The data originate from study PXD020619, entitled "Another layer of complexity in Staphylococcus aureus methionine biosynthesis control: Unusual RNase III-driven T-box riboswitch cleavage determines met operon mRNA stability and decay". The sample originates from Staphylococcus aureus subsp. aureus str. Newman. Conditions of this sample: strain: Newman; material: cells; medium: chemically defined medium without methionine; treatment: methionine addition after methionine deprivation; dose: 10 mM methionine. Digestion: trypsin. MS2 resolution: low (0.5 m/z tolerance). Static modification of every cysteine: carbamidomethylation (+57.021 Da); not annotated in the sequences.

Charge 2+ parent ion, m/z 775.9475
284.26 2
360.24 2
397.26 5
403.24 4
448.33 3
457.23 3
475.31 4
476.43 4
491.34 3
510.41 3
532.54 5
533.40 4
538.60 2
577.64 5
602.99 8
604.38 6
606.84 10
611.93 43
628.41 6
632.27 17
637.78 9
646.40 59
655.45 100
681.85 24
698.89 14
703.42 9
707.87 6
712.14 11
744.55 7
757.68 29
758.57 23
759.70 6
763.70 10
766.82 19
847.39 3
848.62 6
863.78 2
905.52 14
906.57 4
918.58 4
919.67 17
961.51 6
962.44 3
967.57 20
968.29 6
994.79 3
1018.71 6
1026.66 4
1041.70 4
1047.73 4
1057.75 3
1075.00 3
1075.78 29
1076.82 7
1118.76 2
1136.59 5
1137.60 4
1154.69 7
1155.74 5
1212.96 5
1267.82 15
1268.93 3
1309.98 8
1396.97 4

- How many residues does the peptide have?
  15 residues.

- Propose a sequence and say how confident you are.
  GALPHGVASDK[Label:13C(6)15N(2)]IIEK[Label:13C(6)15N(2)]
Estimated confidence: 0.99
Also possible: n/a

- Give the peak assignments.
  655.45 = y_12^2, 646.40 = y_5, 1075.78 = y_10, 766.82 = prec-18^2, 632.27 = b_7, 919.67 = y_8, 1267.82 = b_13, 905.52 = b_10, 698.89 = b_14^2, 712.14 = y_13^2, 606.84 = y_11^2, 703.42 = b_8, 1309.98 = y_12, 744.55 = y_6-17, 1154.69 = b_12, 1076.82 = y_10+i, 628.41 = y_5-18, 848.62 = y_7, 604.38 = a_7, 1018.71 = y_9, 397.26 = y_3, 1155.74 = b_12+i, 1136.59 = b_12-18, 1041.70 = b_11, 906.57 = b_10+i, 1396.97 = b_14, 510.41 = y_4, 1057.75 = y_10-18, 1268.93 = b_13+i, 448.33 = a_5, 538.60 = y_10^2, 284.26 = y_2

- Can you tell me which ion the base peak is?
  m/z 655.45 corresponds to y_12^2, i.e. the last 12 residues (PHGVASDKIIEK), charge 2+.

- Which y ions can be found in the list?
  y2, y3, y4, y5, y7, y8, y9, y10, y11, y12 and y13.

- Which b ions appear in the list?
  b7, b8, b10, b11, b12, b13 and b14.